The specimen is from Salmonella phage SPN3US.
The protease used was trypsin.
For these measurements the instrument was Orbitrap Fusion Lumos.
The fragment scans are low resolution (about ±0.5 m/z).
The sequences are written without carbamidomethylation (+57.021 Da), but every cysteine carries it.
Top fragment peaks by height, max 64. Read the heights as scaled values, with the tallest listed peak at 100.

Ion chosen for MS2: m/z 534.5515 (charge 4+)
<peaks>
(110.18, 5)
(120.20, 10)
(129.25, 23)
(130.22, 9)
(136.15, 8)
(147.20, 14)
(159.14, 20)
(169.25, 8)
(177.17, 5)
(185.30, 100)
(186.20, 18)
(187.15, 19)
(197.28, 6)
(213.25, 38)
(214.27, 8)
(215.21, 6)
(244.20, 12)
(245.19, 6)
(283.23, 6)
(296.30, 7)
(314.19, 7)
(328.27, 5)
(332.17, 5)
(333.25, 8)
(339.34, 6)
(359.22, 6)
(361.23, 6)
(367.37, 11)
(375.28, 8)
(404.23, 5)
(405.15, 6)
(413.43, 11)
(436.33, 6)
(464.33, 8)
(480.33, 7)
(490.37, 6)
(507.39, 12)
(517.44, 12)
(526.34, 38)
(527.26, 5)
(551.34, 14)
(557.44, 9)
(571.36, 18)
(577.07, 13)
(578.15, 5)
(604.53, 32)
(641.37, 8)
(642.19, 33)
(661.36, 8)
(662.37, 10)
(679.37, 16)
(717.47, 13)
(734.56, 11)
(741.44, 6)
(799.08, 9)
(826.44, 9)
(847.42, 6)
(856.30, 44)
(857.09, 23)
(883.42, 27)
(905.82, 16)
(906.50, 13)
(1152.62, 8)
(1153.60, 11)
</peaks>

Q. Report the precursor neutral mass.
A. Computed: 2134.177 Da. Method: (m/z − 1.00728) × 4.

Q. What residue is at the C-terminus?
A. Residue: lysine (K).

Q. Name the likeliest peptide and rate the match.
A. LVIVDESVKPAVSHHYTIK 99%

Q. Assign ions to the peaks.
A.
* 147.20 = y1
* 361.23 = y3
* 661.36 = y5
* 1152.62 = y10
* 577.07 = y10 2+
* 856.30 = y15 2+
* 571.36 = y15 3+
* 905.82 = y16 2+
* 213.25 = b2
* 185.30 = a2
* 110.18 = H immonium
* 136.15 = Y immonium

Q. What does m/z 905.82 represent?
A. The peak at m/z 905.82 is the ion y16 2+, which here means the last 16 residues (VDESVKPAVSHHYTIK), charge 2+.